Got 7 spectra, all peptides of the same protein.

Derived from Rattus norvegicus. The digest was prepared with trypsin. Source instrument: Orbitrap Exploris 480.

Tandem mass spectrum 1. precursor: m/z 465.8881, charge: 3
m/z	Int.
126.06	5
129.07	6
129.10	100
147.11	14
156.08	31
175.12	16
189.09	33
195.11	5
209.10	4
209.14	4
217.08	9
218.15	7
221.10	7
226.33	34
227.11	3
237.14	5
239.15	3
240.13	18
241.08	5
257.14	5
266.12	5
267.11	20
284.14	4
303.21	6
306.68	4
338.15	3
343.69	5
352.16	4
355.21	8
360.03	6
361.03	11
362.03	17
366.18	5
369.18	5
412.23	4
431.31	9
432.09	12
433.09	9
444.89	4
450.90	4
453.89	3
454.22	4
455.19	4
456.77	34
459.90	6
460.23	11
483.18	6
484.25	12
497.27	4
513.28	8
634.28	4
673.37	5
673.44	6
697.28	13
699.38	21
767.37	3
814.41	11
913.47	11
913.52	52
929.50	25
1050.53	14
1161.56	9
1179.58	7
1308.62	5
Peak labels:
* 147.11 = y1 +K
* 218.15 = y2 +A
* 355.21 = y3 +H
* 484.25 = y4 +E
* 306.68 = y5++ +K
* 699.38 = y6 +S
* 814.41 = y7 +D
* 913.47 = y8 +V
* 1050.53 = y9 +H
* 1179.58 = y10 +E
* 1308.62 = y11 +E
* 217.08 = b2 +SE
* 483.18 = b4 +EH
* 697.28 = b6 +VD
* 129.10 = y1-H2O
* 1161.56 = y10-H2O
* 189.09 = a2
* 455.19 = a4
* 338.15 = int. EHA
* 352.16 = int. HVD
* 366.18 = int. EHV
Leading candidate: SEEHVDSKEHAK
Assignment confidence: high

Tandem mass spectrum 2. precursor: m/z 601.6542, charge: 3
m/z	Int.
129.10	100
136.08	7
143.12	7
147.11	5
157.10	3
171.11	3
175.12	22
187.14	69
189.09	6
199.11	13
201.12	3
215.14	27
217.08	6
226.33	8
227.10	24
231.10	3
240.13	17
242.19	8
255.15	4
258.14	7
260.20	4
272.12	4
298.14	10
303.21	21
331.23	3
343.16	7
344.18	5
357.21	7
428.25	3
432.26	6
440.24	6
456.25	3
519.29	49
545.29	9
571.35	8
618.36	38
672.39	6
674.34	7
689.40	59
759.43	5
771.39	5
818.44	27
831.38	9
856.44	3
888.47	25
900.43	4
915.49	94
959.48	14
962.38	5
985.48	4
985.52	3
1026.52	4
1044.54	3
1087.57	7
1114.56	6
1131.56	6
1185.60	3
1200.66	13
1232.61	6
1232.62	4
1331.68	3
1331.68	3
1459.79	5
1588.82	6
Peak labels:
* 175.12 = y1 +R
* 303.21 = y2 +K
* 432.26 = y3 +E
* 519.29 = y4 +S
* 618.36 = y5 +V
* 689.40 = y6 +A
* 818.44 = y7 +E
* 915.49 = y8 +P
* 1044.54 = y9 +E
* 1131.56 = y10 +S
* 1232.61 = y11 +T
* 1331.68 = y12 +V
* 1588.82 = y14 +EK
* 215.14 = b2 +TL
* 344.18 = b3 +E
* 571.35 = b5 +KV
* 672.39 = b6 +T
* 759.43 = b7 +S
* 888.47 = b8 +E
* 985.52 = b9 +P
* 1114.56 = b10 +E
* 1185.60 = b11 +A
* 1026.52 = y9-H2O
* 187.14 = a2
* 143.12 = int. AV-CO
* 171.11 = int. AV
* 189.09 = int. TS
* 199.11 = int. EP-CO
* 201.12 = int. VT
* 217.08 = int. SE
* 227.10 = int. EP
* 240.13 = int. EK-H2O
* 258.14 = int. EK
* 298.14 = int. PEA
* 357.21 = int. EKV
Leading candidate: TLEKVTSEPEAVSEKR
Assignment confidence: high

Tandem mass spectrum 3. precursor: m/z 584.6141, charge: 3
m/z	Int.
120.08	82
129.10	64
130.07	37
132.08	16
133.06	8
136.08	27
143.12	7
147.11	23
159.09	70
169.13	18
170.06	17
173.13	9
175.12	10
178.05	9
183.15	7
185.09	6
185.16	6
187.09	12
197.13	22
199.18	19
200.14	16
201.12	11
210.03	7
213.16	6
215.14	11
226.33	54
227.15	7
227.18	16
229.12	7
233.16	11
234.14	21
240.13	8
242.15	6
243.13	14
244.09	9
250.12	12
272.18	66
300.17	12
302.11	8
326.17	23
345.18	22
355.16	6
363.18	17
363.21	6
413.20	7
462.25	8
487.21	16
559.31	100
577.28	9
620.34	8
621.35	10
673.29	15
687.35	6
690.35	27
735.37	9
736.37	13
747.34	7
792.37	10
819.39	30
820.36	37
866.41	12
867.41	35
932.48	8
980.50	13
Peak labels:
* 147.11 = y1 +K
* 234.14 = y2 +S
* 363.18 = y3 +E
* 462.25 = y4 +V
* 559.31 = y5 +P
* 690.35 = y6 +M
* 819.39 = y7 +E
* 932.48 = y8 +I
* 244.09 = b2 +DQ
* 487.21 = b4 +KD
* 673.29 = b5 +W
* 820.36 = b6 +F
* 129.10 = y1-H2O
* 345.18 = y3-H2O
* 355.16 = b3-NH3
* 792.37 = a6
* 169.13 = int. PV-CO
* 197.13 = int. PV
* 201.12 = int. VE-CO
* 215.14 = int. IE-CO
* 229.12 = int. VE
* 243.13 = int. IE
* 302.11 = int. DW
* 326.17 = int. PVE
* 413.20 = int. PVES
* 577.28 = int. KDWF
* 120.08 = imm. F
* 159.09 = imm. W
Leading candidate: DQKDWFIEMPVESK
Assignment confidence: high

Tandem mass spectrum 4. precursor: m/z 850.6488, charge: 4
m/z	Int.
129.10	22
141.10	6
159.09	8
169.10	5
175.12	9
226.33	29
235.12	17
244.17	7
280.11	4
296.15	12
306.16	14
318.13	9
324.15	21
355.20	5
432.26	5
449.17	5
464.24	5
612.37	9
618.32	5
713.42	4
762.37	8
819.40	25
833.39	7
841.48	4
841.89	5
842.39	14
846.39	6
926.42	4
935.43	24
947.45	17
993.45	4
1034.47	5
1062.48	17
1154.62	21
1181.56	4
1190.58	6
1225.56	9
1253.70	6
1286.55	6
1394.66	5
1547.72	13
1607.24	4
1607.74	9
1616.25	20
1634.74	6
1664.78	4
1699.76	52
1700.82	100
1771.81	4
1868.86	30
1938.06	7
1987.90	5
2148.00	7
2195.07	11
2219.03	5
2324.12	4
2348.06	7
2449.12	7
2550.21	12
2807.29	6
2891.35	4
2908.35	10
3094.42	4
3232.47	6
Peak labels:
* 175.12 = y1 +R
* 432.26 = y4 +GLS
* 618.32 = y6 +GE
* 762.37 = y8 +GS
* 819.40 = y9 +G
* 947.45 = y10 +Q
* 1062.48 = y11 +D
* 1190.58 = y12 +K
* 1547.72 = y15 +PEM
* 1634.74 = y16 +S
* 1771.81 = y17 +H
* 1868.86 = y18 +P
* 2148.00 = y21 +AAH
* 2219.03 = y22 +A
* 2348.06 = y23 +E
* 2449.12 = y24 +T
* 2807.29 = y28
* 2908.35 = y29 +T
* 3094.42 = y30 +W
* 1616.25 = y31++ +H
* 1664.78 = y32++ +P
* 169.10 = b2 +AP
* 306.16 = b3 +H
* 1181.56 = b11
* 1394.66 = b14 +AAA
* 926.42 = y18-NH3++
* 1987.90 = y19-H2O
* 2891.35 = y29-NH3
* 1607.24 = y31-H2O++
* 1607.74 = y31-NH3++
* 141.10 = a2
* 846.39 = precursor-NH3++++
* 159.09 = imm. W
Leading candidate: APHWTSASLTEAAAHPHSPEMKDQGGSGEGLSR
Assignment confidence: high

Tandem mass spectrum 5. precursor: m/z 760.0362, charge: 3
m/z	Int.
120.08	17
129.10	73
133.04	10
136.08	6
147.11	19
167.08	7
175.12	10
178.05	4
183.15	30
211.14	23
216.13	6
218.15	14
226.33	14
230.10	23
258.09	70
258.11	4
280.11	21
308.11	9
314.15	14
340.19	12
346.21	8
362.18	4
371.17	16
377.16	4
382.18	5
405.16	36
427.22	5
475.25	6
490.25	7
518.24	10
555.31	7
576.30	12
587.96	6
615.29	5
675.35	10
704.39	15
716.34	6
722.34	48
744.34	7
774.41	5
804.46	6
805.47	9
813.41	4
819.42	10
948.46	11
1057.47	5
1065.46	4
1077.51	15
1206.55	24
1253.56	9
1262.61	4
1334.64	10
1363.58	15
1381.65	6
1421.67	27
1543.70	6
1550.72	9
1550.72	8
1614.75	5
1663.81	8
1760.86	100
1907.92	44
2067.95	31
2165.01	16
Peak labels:
* 147.11 = y1 +K
* 218.15 = y2 +A
* 346.21 = y3 +Q
* 475.25 = y4 +E
* 576.30 = y5 +T
* 704.39 = y6 +K
* 819.42 = y7 +D
* 948.46 = y8 +E
* 1077.51 = y9 +E
* 1206.55 = y10 +E
* 1334.64 = y11 +K
* 1421.67 = y12 +S
* 1550.72 = y13 +E
* 1663.81 = y14 +I
* 1760.86 = y15 +P
* 1907.92 = y16 +F
* 2067.95 = y17 +C[Carbamidomethyl]
* 2165.01 = y18 +P
* 722.34 = y18+++
* 211.14 = b2 +IP
* 371.17 = b3 +C[Carbamidomethyl]
* 518.24 = b4 +F
* 615.29 = b5 +P
* 129.10 = y1-H2O
* 183.15 = a2
* 490.25 = a4
* 216.13 = int. SK
* 230.10 = int. PC[Carbamidomethyl]-CO
* 258.09 = int. PC[Carbamidomethyl]
* 258.11 = int. EQ
* 280.11 = int. C[Carbamidomethyl]F-CO
* 308.11 = int. C[Carbamidomethyl]F
* 340.19 = int. PIE
* 405.16 = int. PC[Carbamidomethyl]F
* 427.22 = int. PIES
* 555.31 = int. PIESK
* 744.34 = int. PC[Carbamidomethyl]FPIE
* 120.08 = imm. F
* 133.04 = imm. C(cam)
Leading candidate: IPC[Carbamidomethyl]FPIESKEEEDKTEQAK
Assignment confidence: high

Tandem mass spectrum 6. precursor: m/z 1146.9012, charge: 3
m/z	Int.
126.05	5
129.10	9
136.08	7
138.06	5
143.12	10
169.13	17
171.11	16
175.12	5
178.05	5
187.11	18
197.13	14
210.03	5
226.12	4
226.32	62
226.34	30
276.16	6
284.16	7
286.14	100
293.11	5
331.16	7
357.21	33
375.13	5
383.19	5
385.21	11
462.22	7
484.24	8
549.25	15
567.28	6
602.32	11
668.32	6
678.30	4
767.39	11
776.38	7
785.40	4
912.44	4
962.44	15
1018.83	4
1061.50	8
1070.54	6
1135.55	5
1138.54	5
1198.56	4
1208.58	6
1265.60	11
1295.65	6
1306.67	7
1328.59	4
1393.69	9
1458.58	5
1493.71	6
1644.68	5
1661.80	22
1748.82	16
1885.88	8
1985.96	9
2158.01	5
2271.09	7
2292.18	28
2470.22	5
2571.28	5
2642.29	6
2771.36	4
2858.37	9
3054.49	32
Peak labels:
* 276.16 = y2 +EK
* 462.22 = y4 +GE
* 549.25 = y5 +S
* 776.38 = y7 +NI
* 962.44 = y9 +GE
* 1061.50 = y10 +V
* 1208.58 = y11 +F
* 1265.60 = y12 +G
* 1493.71 = y14 +VE
* 1661.80 = y16 +PA
* 1748.82 = y17 +S
* 1885.88 = y18 +H
* 1135.55 = y22++
* 2470.22 = y24 +TV
* 2571.28 = y25 +T
* 2642.29 = y26 +A
* 2771.36 = y27 +E
* 2858.37 = y28 +S
* 3054.49 = y30 +PV
* 171.11 = b2 +VA
* 286.14 = b3 +D
* 385.21 = b4 +V
* 1070.54 = b11
* 129.10 = y1-H2O
* 143.12 = a2
* 357.21 = a4
* 169.13 = int. VP-CO
* 187.11 = int. VS
* 197.13 = int. VP
* 284.16 = int. PVS
* 383.19 = int. ADVP
* 484.24 = int. PVSEA
Leading candidate: VADVPVSEATTVLGDVHSPAVEGFVGENISGEEK
Assignment confidence: high

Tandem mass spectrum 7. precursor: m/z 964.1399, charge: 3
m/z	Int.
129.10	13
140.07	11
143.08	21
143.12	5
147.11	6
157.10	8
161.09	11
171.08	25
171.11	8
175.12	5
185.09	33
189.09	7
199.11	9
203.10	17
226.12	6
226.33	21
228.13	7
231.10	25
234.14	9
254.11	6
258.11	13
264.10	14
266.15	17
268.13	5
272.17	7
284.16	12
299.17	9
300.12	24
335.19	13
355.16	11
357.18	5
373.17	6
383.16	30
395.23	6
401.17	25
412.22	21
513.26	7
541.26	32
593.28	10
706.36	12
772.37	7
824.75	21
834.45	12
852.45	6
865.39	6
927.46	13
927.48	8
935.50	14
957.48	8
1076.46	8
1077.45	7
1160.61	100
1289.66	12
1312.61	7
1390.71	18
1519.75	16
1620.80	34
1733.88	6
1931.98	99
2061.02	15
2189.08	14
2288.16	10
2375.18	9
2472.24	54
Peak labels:
* 147.11 = y1 +K
* 234.14 = y2 +S
* 335.19 = y3 +T
* 593.28 = y5 +EE
* 706.36 = y6 +L
* 834.45 = y7 +K
* 935.50 = y8 +T
* 1160.61 = y10 +PQ
* 1289.66 = y11 +E
* 1390.71 = y12 +T
* 1519.75 = y13 +E
* 1620.80 = y14 +T
* 1733.88 = y15 +L
* 1931.98 = y17 +PT
* 2061.02 = y18 +E
* 2189.08 = y19 +Q
* 2288.16 = y20 +V
* 2375.18 = y21 +S
* 2472.24 = y22 +P
* 231.10 = b2 +ET
* 129.10 = y1-H2O
* 957.48 = y17-H2O++
* 300.12 = b3-H2O
* 401.17 = b4-H2O
* 203.10 = a2
* 157.10 = int. PS-CO
* 161.09 = int. TS-CO
* 171.08 = int. TS-H2O
* 171.11 = int. TP-CO
* 185.09 = int. PS
* 189.09 = int. TS
* 199.11 = int. TP
* 226.12 = int. PQ
* 228.13 = int. VQ
* 258.11 = int. QE
* 266.15 = int. PSV-H2O
* 284.16 = int. PSV
* 355.16 = int. QEP
* 357.18 = int. VQE
* 373.17 = int. STPS
* 412.22 = int. PSVQ
* 541.26 = int. PSVQE
Leading candidate: ETSTPSVQEPTLTETEPQTKLEETSK
Assignment confidence: high

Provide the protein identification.
Microtubule-associated protein 2 (Map2, P15146).